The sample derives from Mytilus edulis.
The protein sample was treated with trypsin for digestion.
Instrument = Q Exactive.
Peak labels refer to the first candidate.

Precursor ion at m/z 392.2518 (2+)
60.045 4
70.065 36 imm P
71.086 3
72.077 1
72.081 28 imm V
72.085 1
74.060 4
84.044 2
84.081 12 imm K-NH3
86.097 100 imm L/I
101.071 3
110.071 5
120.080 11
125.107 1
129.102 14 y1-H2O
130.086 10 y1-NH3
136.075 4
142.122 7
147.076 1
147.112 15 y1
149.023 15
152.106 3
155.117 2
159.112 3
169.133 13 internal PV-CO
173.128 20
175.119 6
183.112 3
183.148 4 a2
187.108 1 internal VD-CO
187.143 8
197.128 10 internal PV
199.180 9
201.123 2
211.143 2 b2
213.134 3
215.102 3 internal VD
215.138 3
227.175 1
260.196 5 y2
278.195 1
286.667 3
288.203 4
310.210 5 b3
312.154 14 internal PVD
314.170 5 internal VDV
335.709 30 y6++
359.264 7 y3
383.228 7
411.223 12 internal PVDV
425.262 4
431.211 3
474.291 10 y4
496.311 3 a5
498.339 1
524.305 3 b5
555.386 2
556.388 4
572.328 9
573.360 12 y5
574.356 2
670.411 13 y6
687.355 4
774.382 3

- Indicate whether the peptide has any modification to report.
  The answer is no.

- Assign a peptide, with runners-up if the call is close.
  LPVDVLK, very high, 98%